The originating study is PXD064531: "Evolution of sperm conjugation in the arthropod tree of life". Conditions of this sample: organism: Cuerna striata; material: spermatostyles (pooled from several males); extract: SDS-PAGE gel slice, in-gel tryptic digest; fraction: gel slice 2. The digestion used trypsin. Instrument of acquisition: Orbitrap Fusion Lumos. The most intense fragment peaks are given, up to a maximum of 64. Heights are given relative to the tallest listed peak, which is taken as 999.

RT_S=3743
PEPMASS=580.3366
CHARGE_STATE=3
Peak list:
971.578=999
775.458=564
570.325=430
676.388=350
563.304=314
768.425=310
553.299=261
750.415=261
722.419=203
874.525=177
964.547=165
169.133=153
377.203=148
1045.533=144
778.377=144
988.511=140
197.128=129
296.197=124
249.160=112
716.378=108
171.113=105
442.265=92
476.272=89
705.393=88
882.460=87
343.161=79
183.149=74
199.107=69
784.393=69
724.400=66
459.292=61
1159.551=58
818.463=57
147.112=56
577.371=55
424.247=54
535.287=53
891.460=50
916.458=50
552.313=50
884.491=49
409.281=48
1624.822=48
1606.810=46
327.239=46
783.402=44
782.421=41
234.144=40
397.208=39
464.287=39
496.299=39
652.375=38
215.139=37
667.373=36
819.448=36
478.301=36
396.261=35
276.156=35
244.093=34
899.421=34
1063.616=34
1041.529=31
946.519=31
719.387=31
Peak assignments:
  147.112 y1
  276.156 y2
  377.203 y3
  476.272 y4
  563.304 y5
  676.388 y6
  775.458 y7
  874.525 y8
  971.578 y9
  327.239 b3
  442.265 b4
  570.325 b5
  667.373 b6
  768.425 b7
  964.547 b9
  1063.616 b10
  552.313 b5-H2O
  553.299 b5-NH3
  750.415 b7-H2O
  169.133 int PV-CO
  171.113 int PT-CO
  197.128 int PV
  199.107 int PT
  244.093 int DQ
  296.197 int PVV
  343.161 int VDQ
  409.281 int PVVI
Top candidate: KVVDQPTPVVISVTEK [0.99]
Formula: C78H135N19O25
Error: +0.2 ppm
Bond coverage: 13 of 15
From protein: Fatty acid synthase pseudo-KR domain-containing protein (g.38076, A0A1B6EUU7)
Order not shown by the fragments: K1-V3